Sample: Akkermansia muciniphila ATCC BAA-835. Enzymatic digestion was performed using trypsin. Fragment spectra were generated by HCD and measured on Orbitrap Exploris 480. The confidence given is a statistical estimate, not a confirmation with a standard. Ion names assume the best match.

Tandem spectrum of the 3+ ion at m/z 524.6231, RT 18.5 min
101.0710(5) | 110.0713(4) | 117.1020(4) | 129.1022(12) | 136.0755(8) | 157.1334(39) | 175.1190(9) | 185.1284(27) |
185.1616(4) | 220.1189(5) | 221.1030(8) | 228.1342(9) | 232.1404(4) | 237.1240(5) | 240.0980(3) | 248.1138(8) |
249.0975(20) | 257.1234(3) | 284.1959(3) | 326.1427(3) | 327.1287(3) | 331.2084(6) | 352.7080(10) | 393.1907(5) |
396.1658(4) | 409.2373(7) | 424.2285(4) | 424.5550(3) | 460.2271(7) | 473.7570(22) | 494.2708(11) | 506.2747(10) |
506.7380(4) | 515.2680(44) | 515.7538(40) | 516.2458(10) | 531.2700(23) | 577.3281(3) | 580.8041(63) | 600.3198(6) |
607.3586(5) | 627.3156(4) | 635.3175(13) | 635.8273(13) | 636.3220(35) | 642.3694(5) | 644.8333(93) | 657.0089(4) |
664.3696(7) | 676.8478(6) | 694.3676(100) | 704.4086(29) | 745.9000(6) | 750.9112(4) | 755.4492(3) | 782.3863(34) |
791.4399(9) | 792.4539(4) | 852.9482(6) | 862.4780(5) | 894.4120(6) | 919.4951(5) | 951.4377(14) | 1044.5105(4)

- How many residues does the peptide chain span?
  Length: 14 residues.

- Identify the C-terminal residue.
  It is arginine (R).

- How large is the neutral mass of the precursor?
  Computed: 1570.847 Da. Method: (m/z − 1.00728) × 3.

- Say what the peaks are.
  y1 = 175.12, y7(2+) = 409.24, y8(2+) = 473.76, y9(2+) = 531.27, y10(2+) = 580.80, y11(2+) = 644.83, y12(2+) = 694.37, y13(2+) = 750.91, b2 = 185.13, b3 = 284.20, y5-NH3 = 642.37, y9-NH3 = 1044.51, y11-H2O(2+) = 635.83, y11-NH3(2+) = 636.32, a2 = 157.13, internal VQ = 228.13, imm. Q = 101.07

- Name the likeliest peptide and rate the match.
  ALVQVDEASRSQLR, very strong, 99%
Apparently also in the isolation window: QGASPLYVGR, charge 2, m/z 524.28; its peaks: y2 = 232.14, b3 = 257.12, y3 = 331.21, y4 = 494.27, y5 = 607.36, y6 = 704.41, y7 = 791.44, y8 = 862.48, y9 = 919.50